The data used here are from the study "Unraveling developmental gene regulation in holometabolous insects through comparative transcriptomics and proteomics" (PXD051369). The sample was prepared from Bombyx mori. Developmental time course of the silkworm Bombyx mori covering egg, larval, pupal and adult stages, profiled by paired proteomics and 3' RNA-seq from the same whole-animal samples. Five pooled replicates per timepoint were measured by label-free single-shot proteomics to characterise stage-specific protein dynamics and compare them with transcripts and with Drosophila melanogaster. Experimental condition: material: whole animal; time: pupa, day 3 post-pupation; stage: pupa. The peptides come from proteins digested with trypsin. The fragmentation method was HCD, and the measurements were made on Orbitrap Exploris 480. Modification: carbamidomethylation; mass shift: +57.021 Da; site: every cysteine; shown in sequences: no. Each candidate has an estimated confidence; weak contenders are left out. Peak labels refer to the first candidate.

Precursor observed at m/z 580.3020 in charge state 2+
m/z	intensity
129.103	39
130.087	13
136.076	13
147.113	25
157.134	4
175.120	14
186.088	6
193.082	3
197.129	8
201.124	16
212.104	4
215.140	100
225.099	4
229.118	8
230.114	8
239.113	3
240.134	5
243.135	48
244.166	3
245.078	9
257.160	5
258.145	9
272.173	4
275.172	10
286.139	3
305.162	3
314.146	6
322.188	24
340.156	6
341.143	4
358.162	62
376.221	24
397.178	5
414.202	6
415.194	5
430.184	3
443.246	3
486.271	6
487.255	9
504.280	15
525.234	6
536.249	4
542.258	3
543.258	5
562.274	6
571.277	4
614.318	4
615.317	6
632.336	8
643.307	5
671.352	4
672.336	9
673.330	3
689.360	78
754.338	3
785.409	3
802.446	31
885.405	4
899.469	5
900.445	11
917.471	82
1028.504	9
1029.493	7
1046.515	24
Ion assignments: 147.113: y1; 275.172: y2; 376.221: y3; 504.280: y4; 632.336: y5; 689.360: y6; 802.446: y7; 917.471: y8; 1046.515: y9; 243.135: b2; 358.162: b3; 129.103: y1-18; 130.087: y1-17; 257.160: y2-18; 258.145: y2-17; 486.271: y4-18; 487.255: y4-17; 615.317: y5-17; 671.352: y6-18; 672.336: y6-17; 899.469: y8-18; 900.445: y8-17; 1028.504: y9-18; 1029.493: y9-17; 215.140: a2; 186.088: internal GQ; 201.124: internal DL-28; 212.104: internal QT-18; 229.118: internal DL; 230.114: internal QT; 245.078: internal ED; 286.139: internal DLG; 314.146: internal GQQ; 414.202: internal DLGQ; 415.194: internal GQQT
Assignment: LEDLGQQTQK - very high
PTMs: none
Precursor error: +1.2 ppm
Cleavages seen: 9 of 9
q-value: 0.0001
Source protein: Uncharacterized protein (A0A8R2M5H8)
Location: 620-629
Species: Bombyx mori
Observed mass: 1158.589 Da
Order not shown by the fragments: none